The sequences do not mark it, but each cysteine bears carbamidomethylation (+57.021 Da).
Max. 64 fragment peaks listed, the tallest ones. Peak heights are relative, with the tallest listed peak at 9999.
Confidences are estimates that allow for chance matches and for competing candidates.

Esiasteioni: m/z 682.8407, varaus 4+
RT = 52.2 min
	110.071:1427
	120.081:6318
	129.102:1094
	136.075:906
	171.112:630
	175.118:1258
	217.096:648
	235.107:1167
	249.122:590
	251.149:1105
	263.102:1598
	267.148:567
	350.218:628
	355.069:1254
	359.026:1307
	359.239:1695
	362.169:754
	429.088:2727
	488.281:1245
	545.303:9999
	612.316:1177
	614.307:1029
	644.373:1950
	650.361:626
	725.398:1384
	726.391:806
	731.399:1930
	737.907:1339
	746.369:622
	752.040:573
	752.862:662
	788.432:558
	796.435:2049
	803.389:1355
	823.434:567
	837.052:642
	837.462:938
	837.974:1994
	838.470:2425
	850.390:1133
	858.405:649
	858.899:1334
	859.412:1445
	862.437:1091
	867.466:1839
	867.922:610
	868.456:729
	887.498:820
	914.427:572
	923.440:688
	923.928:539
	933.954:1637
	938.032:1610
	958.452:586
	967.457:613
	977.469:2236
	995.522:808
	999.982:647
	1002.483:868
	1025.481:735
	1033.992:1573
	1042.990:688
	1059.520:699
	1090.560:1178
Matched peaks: 175.118 (y1 +R) | 359.239 (y3 +AL) | 488.281 (y4 +E) | 545.303 (y5 +G) | 644.373 (y6 +V) | 731.399 (y7 +S) | 862.437 (y8 +M) | 977.469 (y9 +D) | 1090.560 (y10 +L) | 614.307 (y11(2+) +H) | 752.862 (y13(2+) +YN) | 803.389 (y14(2+) +T) | 1002.483 (y18(2+)) | 752.040 (y20(3+) +HL) | 263.102 (b2 +FD) | 362.169 (b3 +V) | 612.316 (b5 +IH) | 725.398 (b6 +L) | 796.435 (b7 +A) | 867.466 (b8 +A) | 995.522 (b9 +Q) | 933.954 (b16(2+)) | 1042.990 (b18(2+) +MS) | 858.405 (y15-H2O(2+)) | 858.899 (y15-NH3(2+)) | 958.452 (y17-NH3(2+)) | 867.922 (b15-NH3(2+)) | 1033.992 (b18-H2O(2+)) | 235.107 (a2) | 251.149 (int IH) | 350.218 (int VIH) | 110.071 (imm(H)) | 120.081 (imm(F)) | 136.075 (imm(Y))
Candidates, best first:
1. FDVIHLAAQQTYNHLDMSVGEALR (near certain)
Modified residues: none
Mass error: -3.7 ppm
From protein: 5'-AMP-activated protein kinase subunit gamma-3 (PRKAG3, Q9UGI9)
Order taken from the database: F1-D2, Y12-N13, A22-L23

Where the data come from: In terms of species, the sample is from Homo sapiens. Digestion was done with trypsin. Spectra were acquired by HCD fragmentation.